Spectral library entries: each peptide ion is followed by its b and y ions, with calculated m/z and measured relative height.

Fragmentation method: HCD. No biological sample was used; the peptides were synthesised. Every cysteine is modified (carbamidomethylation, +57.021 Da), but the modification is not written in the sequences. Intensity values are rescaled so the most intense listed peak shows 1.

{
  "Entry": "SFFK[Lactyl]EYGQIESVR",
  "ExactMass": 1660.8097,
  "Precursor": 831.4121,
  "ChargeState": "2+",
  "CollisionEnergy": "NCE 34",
  "Mz": [175.1190,235.1077,361.2194,490.2620,603.3461,731.4046,788.4261,951.4894,1080.5320,1280.6481],
  "ab": [1.00,0.17,0.08,0.12,0.08,0.12,0.37,0.46,0.51,0.31],
  "label": ["y1","b2","y3","y4","y5","y6","y7","y8","y9","y10"]
}

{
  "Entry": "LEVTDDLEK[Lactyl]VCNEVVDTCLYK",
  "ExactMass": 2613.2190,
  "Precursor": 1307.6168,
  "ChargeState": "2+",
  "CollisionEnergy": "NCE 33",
  "Mz": [147.1128,243.1339,310.1761,342.2024,443.2500,558.2770,673.3039],
  "ab": [0.41,1.00,0.37,0.36,0.42,0.30,0.32],
  "label": ["y1","b2","y2","b3","b4","b5","b6"]
}

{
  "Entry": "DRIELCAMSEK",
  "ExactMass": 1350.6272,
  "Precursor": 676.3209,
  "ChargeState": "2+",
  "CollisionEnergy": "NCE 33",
  "Mz": [147.1128,272.1353,276.1554,363.1874,514.2620,565.2650,618.8074,627.3461,787.3767,858.4138,967.4223,989.4543,1076.4863,1205.5289],
  "ab": [1.00,0.10,0.13,0.22,0.13,0.10,0.32,0.15,0.12,0.46,0.11,0.43,0.32,0.35],
  "label": ["y1","b2","y2","y3","b4","y5","y10 2+","b5","b6","b7","y8","b8","b9","b10"]
}

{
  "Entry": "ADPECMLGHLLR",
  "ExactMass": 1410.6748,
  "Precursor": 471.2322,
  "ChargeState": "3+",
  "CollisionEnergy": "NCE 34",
  "Mz": [175.1190,187.0713,269.6766,284.1241,288.2030,298.1874,354.7294,401.2871,413.1667,420.2496,500.2650,538.3460,564.7863,595.3674,613.3126,708.4515,839.4920,999.5226,1128.5652],
  "ab": [1.00,0.18,0.16,0.03,0.18,0.10,0.05,0.27,0.02,0.03,0.17,0.14,0.07,0.62,0.09,0.41,0.30,0.24,0.13],
  "label": ["y1","b2","y4 2+","b3","y2","y5 2+","y6 2+","y3","b4","y7 2+","y8 2+","y4","y9 2+","y5","y10 2+","y6","y7","y8","y9"]
}